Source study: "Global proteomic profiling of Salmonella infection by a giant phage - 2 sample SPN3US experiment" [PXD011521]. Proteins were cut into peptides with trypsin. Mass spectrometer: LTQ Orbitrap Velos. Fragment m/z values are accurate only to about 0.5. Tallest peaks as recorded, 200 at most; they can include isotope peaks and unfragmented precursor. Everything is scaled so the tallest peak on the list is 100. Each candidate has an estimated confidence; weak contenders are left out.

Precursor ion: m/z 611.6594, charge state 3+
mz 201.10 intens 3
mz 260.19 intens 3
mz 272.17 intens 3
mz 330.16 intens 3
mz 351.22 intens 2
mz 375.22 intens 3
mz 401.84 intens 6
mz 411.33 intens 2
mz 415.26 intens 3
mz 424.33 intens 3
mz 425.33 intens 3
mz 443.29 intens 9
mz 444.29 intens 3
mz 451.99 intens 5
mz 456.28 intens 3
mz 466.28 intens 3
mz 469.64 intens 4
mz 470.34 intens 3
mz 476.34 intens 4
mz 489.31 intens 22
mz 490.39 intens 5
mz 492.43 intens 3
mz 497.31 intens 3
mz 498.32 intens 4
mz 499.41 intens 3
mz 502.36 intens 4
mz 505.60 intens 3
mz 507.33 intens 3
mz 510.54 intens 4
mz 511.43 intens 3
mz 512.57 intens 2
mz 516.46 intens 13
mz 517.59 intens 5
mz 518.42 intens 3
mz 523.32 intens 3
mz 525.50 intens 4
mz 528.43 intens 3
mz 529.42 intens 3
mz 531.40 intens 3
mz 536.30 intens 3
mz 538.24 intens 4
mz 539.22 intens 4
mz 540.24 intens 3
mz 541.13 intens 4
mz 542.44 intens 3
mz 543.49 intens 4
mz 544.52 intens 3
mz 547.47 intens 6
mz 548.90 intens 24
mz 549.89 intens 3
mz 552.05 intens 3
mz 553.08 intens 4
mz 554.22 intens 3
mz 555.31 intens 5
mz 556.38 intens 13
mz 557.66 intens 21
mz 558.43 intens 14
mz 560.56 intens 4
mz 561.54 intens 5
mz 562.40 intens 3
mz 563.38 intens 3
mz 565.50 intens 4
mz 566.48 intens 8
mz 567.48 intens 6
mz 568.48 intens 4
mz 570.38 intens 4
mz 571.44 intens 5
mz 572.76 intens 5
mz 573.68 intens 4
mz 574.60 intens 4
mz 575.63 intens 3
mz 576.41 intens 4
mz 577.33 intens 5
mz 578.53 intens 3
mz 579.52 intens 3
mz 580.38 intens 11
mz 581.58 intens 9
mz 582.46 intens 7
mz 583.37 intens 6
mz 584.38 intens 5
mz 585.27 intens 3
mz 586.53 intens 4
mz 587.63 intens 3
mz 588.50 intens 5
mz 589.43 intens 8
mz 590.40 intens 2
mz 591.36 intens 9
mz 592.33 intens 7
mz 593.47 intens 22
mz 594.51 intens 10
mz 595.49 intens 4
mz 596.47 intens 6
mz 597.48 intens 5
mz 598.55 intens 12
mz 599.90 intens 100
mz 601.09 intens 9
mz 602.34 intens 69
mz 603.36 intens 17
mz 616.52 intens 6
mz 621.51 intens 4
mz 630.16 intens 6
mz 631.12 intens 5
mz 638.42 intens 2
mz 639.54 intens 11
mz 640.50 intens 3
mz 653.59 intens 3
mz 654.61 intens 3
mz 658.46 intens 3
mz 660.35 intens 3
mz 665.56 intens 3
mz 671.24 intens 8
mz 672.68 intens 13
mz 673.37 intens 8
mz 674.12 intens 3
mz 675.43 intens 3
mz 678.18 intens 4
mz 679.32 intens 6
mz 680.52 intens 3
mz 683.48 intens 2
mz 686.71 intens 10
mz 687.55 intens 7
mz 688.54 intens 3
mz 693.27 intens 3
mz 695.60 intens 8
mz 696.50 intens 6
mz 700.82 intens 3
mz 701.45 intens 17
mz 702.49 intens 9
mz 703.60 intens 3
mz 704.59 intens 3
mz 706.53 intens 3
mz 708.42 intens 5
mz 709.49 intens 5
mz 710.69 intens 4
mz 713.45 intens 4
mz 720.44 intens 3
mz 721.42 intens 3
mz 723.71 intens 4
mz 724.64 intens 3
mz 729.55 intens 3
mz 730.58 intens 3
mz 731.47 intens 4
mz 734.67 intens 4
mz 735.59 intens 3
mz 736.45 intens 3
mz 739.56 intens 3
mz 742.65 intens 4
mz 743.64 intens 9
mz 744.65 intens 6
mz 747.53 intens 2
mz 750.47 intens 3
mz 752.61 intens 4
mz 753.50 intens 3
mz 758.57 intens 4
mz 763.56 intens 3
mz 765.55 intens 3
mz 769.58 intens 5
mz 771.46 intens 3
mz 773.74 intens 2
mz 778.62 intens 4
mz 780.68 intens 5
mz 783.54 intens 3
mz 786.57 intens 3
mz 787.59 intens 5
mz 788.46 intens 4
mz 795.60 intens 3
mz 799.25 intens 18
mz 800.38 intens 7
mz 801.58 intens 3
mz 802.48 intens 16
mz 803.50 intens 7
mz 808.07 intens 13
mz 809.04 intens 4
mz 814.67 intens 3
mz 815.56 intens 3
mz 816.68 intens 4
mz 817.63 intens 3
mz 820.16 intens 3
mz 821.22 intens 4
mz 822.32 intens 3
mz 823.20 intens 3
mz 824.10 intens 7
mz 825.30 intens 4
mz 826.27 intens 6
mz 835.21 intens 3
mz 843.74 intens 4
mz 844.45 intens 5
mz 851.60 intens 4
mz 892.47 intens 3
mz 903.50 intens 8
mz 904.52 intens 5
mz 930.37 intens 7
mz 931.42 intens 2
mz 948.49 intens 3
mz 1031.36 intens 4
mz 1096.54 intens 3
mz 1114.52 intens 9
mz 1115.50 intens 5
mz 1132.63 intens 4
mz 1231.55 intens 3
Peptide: LSEILDQMTTVLNDLK (very strong)
PTMs: none
Precursor error: -2.0 ppm
Explained intensity: 23%
Backbone bonds with an ion: 12 of 15
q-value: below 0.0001
Neutral mass: 1831.956 Da
Residues the ladder does not order: L1-S2, Q7-M8, L15-K16
Annotated peaks: y5 602.34; y4 489.31; y6 701.45; y5 M+1 603.36; y7 802.48; b9++ 516.46; y14-H2O++ 808.07; b5 556.38; y11++ 639.54; b4 443.29; y6 M+1 702.49; y13-H2O++ 743.64; y8 903.50; b6 671.24; y7 M+1 803.50; y4 M+1 490.39; y8 M+1 904.52; b10 1132.63; y2 260.19; b2 201.10; b3 330.16; b4 M+1 444.29; y3 375.22